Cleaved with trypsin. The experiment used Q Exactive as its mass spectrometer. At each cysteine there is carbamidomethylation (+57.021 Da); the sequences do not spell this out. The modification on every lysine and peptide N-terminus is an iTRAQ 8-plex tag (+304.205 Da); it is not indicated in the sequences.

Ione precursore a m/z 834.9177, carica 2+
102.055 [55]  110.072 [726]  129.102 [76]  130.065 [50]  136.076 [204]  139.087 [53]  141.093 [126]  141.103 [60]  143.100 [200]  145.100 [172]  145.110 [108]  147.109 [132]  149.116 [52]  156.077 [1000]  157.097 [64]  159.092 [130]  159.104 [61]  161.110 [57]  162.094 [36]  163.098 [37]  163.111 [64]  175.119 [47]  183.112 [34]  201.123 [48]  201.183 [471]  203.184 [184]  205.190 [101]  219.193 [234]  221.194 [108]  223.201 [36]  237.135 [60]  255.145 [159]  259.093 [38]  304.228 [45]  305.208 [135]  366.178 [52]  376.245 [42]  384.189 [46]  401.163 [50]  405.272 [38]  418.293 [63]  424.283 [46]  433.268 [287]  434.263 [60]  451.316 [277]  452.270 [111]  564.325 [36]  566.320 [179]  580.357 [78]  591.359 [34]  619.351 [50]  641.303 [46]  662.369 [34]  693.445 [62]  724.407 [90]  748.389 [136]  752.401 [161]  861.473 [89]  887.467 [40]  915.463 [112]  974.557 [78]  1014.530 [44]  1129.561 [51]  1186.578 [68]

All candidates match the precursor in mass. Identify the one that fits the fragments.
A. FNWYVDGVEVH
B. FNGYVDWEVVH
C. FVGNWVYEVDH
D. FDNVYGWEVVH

Answer: A
Looking at matched b and y ions, we get 9 for A, 4 for B, 1 for C and 3 for D.

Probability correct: 99%
Ion assignments: immonium E = 102.055; immonium H = 110.072; int. GV-CO = 129.102; immonium Y = 136.076; y1 = 156.077; int. GV = 157.097; immonium W = 159.092; y2-H2O = 237.135; y2 = 255.145; y3-H2O = 366.178; y3 = 384.189; int. DGVE = 401.163; a1 = 424.283; b2 = 566.320; a3 = 724.407; b3 = 752.401; a4 = 887.467; b4 = 915.463; b5 = 1014.530; b6 = 1129.561; b7 = 1186.578